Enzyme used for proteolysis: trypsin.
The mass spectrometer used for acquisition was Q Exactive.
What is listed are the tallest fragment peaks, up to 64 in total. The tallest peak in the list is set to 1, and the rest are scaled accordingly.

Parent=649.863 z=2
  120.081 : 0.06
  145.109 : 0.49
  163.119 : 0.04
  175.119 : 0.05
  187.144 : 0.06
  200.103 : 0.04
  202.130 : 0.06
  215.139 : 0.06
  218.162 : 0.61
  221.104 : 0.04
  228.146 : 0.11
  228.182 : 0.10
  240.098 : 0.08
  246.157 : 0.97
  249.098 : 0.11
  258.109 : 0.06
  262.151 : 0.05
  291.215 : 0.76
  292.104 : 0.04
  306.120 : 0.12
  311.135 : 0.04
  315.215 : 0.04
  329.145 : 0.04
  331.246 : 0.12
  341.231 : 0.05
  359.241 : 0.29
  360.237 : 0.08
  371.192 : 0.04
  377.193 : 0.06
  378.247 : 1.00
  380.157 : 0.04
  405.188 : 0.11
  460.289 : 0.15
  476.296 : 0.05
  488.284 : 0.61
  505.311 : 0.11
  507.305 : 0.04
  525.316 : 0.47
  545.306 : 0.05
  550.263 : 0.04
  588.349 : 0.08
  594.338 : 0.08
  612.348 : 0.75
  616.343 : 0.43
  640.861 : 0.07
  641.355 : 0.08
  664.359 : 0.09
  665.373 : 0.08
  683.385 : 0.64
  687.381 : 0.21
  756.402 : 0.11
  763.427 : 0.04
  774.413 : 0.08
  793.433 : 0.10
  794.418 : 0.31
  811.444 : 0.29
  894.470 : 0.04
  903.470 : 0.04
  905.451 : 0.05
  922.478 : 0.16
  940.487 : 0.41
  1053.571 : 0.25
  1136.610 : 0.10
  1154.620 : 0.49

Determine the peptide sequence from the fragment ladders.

Converting the precursor at m/z 649.863 (2+) to neutral mass gives 1297.711 Da.

In the y series, reading runs from the C-terminus and begins at water plus a proton (19.018):
y1 291.215: +272.197 = K(+144.10)
y2 378.247: +87.032 = S
y3 525.316: +147.069 = F
y4 612.348: +87.032 = S
y5 683.385: +71.037 = A
y6 811.444: +128.059 = Q
y7 940.487: +129.043 = E
y8 1053.571: +113.084 = L/I
From the last y ion to the intact peptide (MH+): 245.15 = T with the terminal +144.10

Reading from the N-terminal end, the b series starts at a proton (1.007):
b1 246.157: +245.150 = T with the terminal +144.10
b2 359.241: +113.084 = L/I
b3 488.284: +129.043 = E
b4 616.343: +128.059 = Q
b5 687.381: +71.038 = A
b6 774.413: +87.032 = S
MH+ minus water minus the last b ion: 506.30 = an unresolved gap

The peptide assignment is [iTRAQ4plex]-TIEQASFSK[iTRAQ4plex], for which the calculated mass is 1297.712 Da. The mass differences alone cannot distinguish L from I.

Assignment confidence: very high
Matched peaks:
- 120.081: Imm-F
- 145.109: intact tag
- 200.103: int. QA
- 218.162: a1
- 240.098: int. EQ-H2O
- 246.157: b1
- 258.109: int. EQ
- 291.215: y1
- 311.135: int. EQA-H2O
- 329.145: int. EQA
- 331.246: a2
- 341.231: b2-H2O
- 359.241: b2
- 360.237: y2-H2O
- 371.192: int. IEQ
- 378.247: y2
- 460.289: a3
- 488.284: b3
- 507.305: y3-H2O
- 525.316: y3
- 588.349: a4
- 594.338: y4-H2O
- 612.348: y4
- 616.343: b4
- 640.861: parent-H2O++
- 641.355: parent-NH3++
- 665.373: y5-H2O
- 683.385: y5
- 687.381: b5
- 756.402: b6-H2O
- 774.413: b6
- 793.433: y6-H2O
- 794.418: y6-NH3
- 811.444: y6
- 903.470: b7-H2O
- 922.478: y7-H2O
- 940.487: y7
- 1053.571: y8